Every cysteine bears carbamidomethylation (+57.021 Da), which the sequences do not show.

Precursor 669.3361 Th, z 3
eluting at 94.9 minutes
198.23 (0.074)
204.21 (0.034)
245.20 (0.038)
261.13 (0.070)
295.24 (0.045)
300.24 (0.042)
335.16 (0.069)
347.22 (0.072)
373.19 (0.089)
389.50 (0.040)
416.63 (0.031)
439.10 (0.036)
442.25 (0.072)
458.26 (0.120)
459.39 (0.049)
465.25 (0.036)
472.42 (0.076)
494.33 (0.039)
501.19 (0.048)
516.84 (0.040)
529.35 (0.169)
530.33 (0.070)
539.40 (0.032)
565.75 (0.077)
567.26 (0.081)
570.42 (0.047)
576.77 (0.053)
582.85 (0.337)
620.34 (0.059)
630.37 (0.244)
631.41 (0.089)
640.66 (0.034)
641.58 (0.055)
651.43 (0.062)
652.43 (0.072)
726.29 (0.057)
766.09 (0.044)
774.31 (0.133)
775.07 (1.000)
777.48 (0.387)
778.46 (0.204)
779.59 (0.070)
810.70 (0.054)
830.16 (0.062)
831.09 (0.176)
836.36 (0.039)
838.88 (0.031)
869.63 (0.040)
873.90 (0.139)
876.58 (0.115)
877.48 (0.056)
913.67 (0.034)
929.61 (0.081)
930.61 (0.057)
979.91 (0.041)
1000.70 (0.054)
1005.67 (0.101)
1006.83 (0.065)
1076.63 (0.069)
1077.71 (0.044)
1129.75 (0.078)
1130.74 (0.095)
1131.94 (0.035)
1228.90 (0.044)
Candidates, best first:
* FLSQ[Ammonia-loss]PFQVAEVFTGHMGK, likely
Neutral mass: 2004.986 Da
Ion assignments:
198.23 (0.074) [?]
204.21 (0.034) [y_2+]
245.20 (0.038) [?]
261.13 (0.070) [b_2+]
295.24 (0.045) [?]
300.24 (0.042) [?]
335.16 (0.069) [y_3+]
347.22 (0.072) [?]
373.19 (0.089) [?]
389.50 (0.040) [?]
416.63 (0.031) [?]
439.10 (0.036) [?]
442.25 (0.072) [?]
458.26 (0.120) [?]
459.39 (0.049) [?]
465.25 (0.036) [?]
472.42 (0.076) [y_4+]
494.33 (0.039) [?]
501.19 (0.048) [?]
516.84 (0.040) [?]
529.35 (0.169) [y_5+]
530.33 (0.070) [y_5+ iso1]
539.40 (0.032) [?]
565.75 (0.077) [?]
567.26 (0.081) [?]
570.42 (0.047) [?]
576.77 (0.053) [?]
582.85 (0.337) [y_16+++]
620.34 (0.059) [?]
630.37 (0.244) [y_6+]
631.41 (0.089) [y_6+ iso1]
640.66 (0.034) [?]
641.58 (0.055) [?]
651.43 (0.062) [?]
652.43 (0.072) [y_12++]
726.29 (0.057) [?]
766.09 (0.044) [?]
774.31 (0.133) [y_14++]
775.07 (1.000) [?]
777.48 (0.387) [y_7+]
778.46 (0.204) [y_7+ iso1]
779.59 (0.070) [?]
810.70 (0.054) [?]
830.16 (0.062) [y_15++]
831.09 (0.176) [?]
836.36 (0.039) [?]
838.88 (0.031) [?]
869.63 (0.040) [?]
873.90 (0.139) [y_16++]
876.58 (0.115) [y_8+]
877.48 (0.056) [y_8+ iso1]
913.67 (0.034) [?]
929.61 (0.081) [?]
930.61 (0.057) [?]
979.91 (0.041) [?]
1000.70 (0.054) [?]
1005.67 (0.101) [y_9+]
1006.83 (0.065) [y_9+ iso1]
1076.63 (0.069) [y_10+]
1077.71 (0.044) [y_10+ iso1]
1129.75 (0.078) [?]
1130.74 (0.095) [b_10+]
1131.94 (0.035) [?]
1228.90 (0.044) [?]

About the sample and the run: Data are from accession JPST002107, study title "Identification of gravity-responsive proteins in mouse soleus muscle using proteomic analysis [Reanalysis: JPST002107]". The sample was sourced from Mus musculus. Protease for the digest: trypsin. The spectra come from LTQ Orbitrap Elite, and fragmentation was by CID. Fragment m/z values are accurate only to about 0.5.